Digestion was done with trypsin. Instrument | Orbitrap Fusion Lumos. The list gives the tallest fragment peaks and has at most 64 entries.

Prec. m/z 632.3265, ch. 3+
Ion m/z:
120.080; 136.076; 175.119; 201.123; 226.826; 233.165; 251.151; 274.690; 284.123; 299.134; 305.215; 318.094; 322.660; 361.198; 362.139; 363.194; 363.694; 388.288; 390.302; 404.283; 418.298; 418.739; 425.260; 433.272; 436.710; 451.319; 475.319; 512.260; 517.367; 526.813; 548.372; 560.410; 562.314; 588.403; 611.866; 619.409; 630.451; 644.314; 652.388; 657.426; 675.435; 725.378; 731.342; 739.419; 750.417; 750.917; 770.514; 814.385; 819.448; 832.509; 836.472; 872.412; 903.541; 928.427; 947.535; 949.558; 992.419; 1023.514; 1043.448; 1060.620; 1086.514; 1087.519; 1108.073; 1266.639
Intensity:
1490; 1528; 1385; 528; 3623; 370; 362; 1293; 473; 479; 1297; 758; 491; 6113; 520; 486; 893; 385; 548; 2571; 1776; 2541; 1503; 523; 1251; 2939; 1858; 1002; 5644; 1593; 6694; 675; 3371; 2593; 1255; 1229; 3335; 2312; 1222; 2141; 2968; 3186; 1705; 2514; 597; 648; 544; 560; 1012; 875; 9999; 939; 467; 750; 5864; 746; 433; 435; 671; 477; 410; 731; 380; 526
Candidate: [+304.2071]-IGLSLDGGM[+15.9949]SPADWR (secure, 99%)
Mods: a TMTpro tag on the N-terminus and oxidation on M9
Formula: C76[13C]7H132N20[15N]2O26S
Calculated monoisotopic mass: 1893.9579 Da
Precursor error: -0.1 ppm
Neutral mass: 1893.958 Da
Peaks accounted for: 361.198 = y2 | 675.435 = b4 | 588.403 = b3 | 644.314 = y5 | 657.426 = b4-H2O | 475.319 = b2 | 418.298 = b1 | 731.342 = y6 | 175.119 = y1 | 305.215 = whole tag | 928.427 = y9-CH4SO | 560.410 = a3 | 1043.448 = y10-CH4SO | 814.385 = y7-CH4SO | 390.302 = a1 | 770.514 = b5-H2O | 322.660 = y5²⁺ | 284.123 = internal PAD | 903.541 = b6 | 992.419 = y9
Probably co-isolated: [+304.2071]-GAEYM[+15.9949]VDFLPK[+304.2071], charge 3, m/z 632.01; its peaks: 433.272 = b2 | 451.319 = y1 | 548.372 = y2 | 562.314 = b3 | 725.378 = b4 | 872.412 = b5 | 1086.514 = b7